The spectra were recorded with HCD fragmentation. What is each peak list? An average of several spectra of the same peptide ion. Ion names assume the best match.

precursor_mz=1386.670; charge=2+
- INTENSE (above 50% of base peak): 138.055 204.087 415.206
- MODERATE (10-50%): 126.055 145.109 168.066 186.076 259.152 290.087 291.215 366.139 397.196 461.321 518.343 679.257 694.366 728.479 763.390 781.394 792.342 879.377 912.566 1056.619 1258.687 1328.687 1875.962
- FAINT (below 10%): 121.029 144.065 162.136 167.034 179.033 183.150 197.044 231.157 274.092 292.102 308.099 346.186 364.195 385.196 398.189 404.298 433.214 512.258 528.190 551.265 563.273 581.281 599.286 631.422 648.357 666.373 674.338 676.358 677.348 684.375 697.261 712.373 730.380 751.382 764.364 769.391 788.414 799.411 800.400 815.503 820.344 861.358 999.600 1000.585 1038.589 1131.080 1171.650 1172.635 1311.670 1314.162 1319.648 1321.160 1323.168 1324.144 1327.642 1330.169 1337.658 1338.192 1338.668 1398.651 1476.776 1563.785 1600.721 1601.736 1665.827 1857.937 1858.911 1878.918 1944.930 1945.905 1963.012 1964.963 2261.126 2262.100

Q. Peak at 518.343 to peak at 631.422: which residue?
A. A difference of 113.079 is observed; it matches leucine or isoleucine (L/I), residue mass 113.084.

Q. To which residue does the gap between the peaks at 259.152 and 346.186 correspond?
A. Taking the difference yields 87.034, in agreement with serine (S), residue mass 87.032.

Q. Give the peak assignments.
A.
cleaved tag	145.11
a1+	231.16
b1+	259.15
y1+	291.22
b2+	346.19
y2+	404.30
b3-H3PO4+	415.21
y3+	461.32
b4-H3PO4+	512.26
y4+	518.34
b5-H3PO4+	599.29
y5+	631.42
b5-H2O+	679.26
b5+	697.26
b6-H3PO4+	712.37
y6+	728.48
y14-NH3++	730.38
b6-H2O+	792.34
b7-H3PO4+	799.41
y7+	815.50
b7-H2O+	879.38
y8+	912.57
y9+	999.60
y10-H2O+	1038.59
y10+	1056.62
y11+	1171.65
y11+ iso1	1172.64
y12+	1258.69
parent-H3PO4++	1337.66
y14+	1476.78
y15+	1563.79
y18-H2O+	1857.94
y18-NH3+	1858.91
y18+	1875.96
y19+	1963.01

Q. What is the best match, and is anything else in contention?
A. [+144.1021]-NSS[+79.9663]PSISPNTSFASDGSPSPLGGIK[+144.1021] (good, 95%)

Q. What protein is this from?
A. 5'-3' exoribonuclease 2 (Xrn2, Q9DBR1), residues 469 to 493.

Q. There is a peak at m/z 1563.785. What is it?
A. The peak at m/z 1563.785 belongs to y15+, i.e. the last 15 residues (SFASDGSPSPLGGIK), charge 1+.

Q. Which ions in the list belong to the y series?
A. y1, y2, y3, y4, y5, y6, y7, y8, y9, y10, y11, y12, y14, y15, y18 and y19.